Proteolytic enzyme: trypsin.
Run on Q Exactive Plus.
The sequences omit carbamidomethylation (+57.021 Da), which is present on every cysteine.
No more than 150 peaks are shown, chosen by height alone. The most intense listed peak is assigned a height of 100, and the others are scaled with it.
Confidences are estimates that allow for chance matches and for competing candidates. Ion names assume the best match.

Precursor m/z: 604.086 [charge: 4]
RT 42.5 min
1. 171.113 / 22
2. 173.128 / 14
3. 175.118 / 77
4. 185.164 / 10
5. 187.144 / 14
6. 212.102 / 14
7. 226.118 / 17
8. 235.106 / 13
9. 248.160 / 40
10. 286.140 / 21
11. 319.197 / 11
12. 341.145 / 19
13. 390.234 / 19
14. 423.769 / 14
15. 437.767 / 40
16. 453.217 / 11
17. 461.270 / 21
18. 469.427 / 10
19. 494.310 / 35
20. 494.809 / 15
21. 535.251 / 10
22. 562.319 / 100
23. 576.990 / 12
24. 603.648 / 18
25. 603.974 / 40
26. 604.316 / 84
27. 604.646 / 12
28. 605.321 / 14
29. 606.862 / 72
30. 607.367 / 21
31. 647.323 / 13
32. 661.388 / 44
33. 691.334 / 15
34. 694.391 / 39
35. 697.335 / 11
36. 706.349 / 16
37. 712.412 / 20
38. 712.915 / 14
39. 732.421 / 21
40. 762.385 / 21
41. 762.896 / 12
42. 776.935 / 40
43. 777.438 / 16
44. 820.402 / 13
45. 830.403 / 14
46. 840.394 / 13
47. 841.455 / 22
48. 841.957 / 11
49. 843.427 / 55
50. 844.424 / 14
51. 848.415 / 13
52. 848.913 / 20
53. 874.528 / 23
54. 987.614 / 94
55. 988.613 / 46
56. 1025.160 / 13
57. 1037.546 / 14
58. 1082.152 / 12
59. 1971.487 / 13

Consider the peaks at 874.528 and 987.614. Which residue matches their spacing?
Observed difference: 113.086. Matching residue: leucine or isoleucine (L/I). Residue mass: 113.084.

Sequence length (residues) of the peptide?
23 residues.

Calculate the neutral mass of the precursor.
Take the m/z, subtract 1.00728, multiply what remains by 4, and you get 2412.315 Da.

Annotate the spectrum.
248.160 y_2 | 319.197 y_3 | 390.234 y_4 | 461.270 y_5 | 562.319 y_6 | 661.388 y_7 | 732.421 y_8 | 171.113 b_2 | 874.528 b_8 | 437.767 b_8++ | 987.614 b_9 | 494.310 b_9++ | 606.862 b_11++ | 712.412 b_13++ | 776.935 b_14++ | 841.455 b_15++ | 212.102 internal PN | 226.118 internal PQ | 341.145 internal PNE | 494.809 b_9++ isotope | 607.367 b_11++ isotope | 712.915 b_13++ isotope | 777.438 b_14++ isotope | 841.957 b_15++ isotope | 988.613 b_9 isotope

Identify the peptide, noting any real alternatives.
GIRPLISHIPQPNEEAVTAAATK
Assignment confidence: 99%

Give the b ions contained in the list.
b2, b8, b9, b11, b13, b14 and b15.

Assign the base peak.
m/z 562.319 is due to y_6, that is, the last 6 residues (TAAATK), charge 1+.

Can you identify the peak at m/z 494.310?
Ion b_9++ is the peak at m/z 494.310: the first 9 residues (GIRPLISHI), charge 2+.